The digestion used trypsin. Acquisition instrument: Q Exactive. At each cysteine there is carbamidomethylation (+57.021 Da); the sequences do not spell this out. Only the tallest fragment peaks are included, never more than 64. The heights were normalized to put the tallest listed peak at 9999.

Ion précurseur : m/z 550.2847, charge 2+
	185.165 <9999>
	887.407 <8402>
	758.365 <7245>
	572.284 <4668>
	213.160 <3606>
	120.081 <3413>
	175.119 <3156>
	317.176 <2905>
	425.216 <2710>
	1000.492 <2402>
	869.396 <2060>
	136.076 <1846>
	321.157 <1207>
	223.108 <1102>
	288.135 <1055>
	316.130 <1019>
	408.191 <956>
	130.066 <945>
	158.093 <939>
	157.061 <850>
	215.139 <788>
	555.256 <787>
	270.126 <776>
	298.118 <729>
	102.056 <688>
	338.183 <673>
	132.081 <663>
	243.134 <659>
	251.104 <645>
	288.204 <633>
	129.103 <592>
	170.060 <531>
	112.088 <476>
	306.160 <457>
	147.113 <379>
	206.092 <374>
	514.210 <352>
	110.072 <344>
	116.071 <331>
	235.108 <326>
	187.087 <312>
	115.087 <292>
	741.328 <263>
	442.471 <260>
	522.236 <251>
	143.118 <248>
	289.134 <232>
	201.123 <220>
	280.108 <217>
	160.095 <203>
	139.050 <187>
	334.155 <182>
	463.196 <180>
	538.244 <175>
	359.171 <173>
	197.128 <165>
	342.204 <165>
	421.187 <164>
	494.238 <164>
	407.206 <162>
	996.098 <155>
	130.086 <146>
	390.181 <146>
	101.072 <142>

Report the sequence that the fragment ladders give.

Taking the precursor at m/z 550.2847 with its charge of 2+, we get a neutral mass of 1098.555 Da.

From a start of water plus a proton (19.018), the y ions read from the C-terminal end:
y1 175.119: +156.101 = R
y2 338.183: +163.064 = Y
y3 425.216: +87.033 = S
y4 572.284: +147.068 = F
y5 758.365: +186.081 = W
y6 887.407: +129.042 = E
y7 1000.492: +113.085 = L/I
Final y -> MH+: 99.07 = V

Starting from a proton (1.007), the b series reads from the N-terminus:
b2 213.160: +212.153 = a gap that could be L/I + V
b3 342.204: +129.044 = E

matched_peptide = VLEWFSYR; calculated_mass = 1098.550 Da. Telling L from I takes more than these masses.

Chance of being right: 0.99
Fragment matches:
102.06 imm. E
112.09 imm. R-NH3
120.08 imm. F
136.08 imm. Y
158.09 y1-NH3
175.12 y1
185.17 a2
213.16 b2
215.14 internal LE-CO
223.11 internal SY-CO
235.11 internal FS
243.13 internal LE
251.10 internal SY
288.14 internal EW-CO
298.12 internal EW-H2O
306.16 internal WF-CO
316.13 internal EW
321.16 y2-NH3
334.16 internal WF
338.18 y2
342.20 b3
407.21 y3-H2O
408.19 y3-NH3
421.19 internal WFS
425.22 y3
463.20 internal EWF
555.26 y4-NH3
572.28 y4
758.37 y5
869.40 y6-H2O
887.41 y6
1000.49 y7